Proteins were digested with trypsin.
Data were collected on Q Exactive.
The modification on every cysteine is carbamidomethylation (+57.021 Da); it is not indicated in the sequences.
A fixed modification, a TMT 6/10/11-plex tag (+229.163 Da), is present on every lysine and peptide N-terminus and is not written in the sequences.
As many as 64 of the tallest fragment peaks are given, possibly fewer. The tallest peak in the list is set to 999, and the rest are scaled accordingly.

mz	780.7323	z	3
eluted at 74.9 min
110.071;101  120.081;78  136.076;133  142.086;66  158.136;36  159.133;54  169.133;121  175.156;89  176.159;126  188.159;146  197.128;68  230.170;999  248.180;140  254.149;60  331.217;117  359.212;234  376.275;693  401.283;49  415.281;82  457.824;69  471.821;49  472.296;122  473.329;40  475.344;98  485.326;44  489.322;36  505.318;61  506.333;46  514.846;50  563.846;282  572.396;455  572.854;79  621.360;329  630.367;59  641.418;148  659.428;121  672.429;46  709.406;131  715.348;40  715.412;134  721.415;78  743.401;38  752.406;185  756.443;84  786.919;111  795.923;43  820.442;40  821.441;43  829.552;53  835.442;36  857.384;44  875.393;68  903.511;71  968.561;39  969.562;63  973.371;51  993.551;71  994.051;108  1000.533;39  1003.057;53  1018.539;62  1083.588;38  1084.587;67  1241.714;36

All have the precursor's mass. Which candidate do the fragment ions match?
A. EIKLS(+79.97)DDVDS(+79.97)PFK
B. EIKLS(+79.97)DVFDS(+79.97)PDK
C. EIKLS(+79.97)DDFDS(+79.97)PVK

C fits best. Tally of matched b and y ions: 6 for A, 6 for B and 8 for C.

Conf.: 99%
Peak assignments: 120.08 [imm F], 169.13 [int(PV-CO)], 197.13 [int(PV)], 230.17 [whole tag], 331.22 [a1], 359.21 [b1], 376.28 [y1], 415.28 [b3++], 471.82 [b4++], 472.30 [b2], 475.34 [y2], 506.33 [b5-H3PO4++], 563.85 [b6-H3PO4++], 572.40 [y3], 621.36 [b7-H3PO4++], 641.42 [y4-H3PO4], 752.41 [b9-H3PO4++], 756.44 [y5-H3PO4], 829.55 [b3], 903.51 [y6-H3PO4], 1018.54 [y7-H3PO4], 1241.71 [b7-H3PO4]